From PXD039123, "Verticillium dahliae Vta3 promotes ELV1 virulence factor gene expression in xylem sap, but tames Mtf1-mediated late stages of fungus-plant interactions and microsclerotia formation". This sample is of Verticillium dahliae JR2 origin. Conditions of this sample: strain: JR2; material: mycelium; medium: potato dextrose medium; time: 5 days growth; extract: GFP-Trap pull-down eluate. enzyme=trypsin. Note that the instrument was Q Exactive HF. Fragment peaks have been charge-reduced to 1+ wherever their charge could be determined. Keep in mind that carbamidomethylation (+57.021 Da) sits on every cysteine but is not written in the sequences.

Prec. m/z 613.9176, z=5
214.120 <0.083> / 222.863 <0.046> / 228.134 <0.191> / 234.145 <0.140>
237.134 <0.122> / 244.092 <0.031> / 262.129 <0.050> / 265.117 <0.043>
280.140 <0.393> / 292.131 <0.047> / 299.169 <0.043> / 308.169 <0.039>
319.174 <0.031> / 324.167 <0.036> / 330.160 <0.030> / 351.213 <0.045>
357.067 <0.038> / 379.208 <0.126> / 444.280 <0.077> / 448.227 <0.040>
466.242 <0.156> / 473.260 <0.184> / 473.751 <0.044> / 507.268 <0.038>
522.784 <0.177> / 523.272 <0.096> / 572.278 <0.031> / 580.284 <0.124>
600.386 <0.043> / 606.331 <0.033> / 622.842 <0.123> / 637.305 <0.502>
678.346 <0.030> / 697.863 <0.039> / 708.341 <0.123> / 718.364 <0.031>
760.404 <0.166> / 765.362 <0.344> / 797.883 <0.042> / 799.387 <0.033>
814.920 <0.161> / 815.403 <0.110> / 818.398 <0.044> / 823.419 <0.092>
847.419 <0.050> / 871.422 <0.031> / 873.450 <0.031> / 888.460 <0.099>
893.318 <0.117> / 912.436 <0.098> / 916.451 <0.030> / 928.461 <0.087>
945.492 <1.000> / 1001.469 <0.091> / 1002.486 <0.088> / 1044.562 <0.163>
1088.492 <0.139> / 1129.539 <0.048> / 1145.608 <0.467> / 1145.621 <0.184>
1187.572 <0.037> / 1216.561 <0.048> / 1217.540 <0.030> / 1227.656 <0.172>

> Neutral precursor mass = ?
In daltons, 3064.552, from (m/z − 1.00728) × 5.

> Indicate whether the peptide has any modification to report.
Modifications to report: none.

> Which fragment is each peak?
mz,ion
945.492,y8+
1145.608,y10+
280.140,AAH internal
228.134,b2+
522.784,y9++
1227.656,y11-NH3+
760.404,y6+
1044.562,y9+
234.145,y2+
379.208,AAHV internal
622.842,y11++
237.134,HV internal
888.460,y7+
1002.486,b19-H2O++
928.461,y8-NH3+
444.280,y4+
847.419,b16++
299.169,b3+
600.386,y5+
308.169,AHV internal
507.268,b5+
324.167,HVS internal
606.331,b6+
244.092,DQ internal

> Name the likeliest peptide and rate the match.
NLAAHVSPAFRVEEGDQVTVGQCRPLSK 99%

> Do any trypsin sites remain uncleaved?
1, namely after R11.

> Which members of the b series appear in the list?
b2, b3, b5, b6 and b16.

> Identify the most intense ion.
m/z 945.492 is due to y8+, that is, the last 8 residues (GQCRPLSK), charge 1+.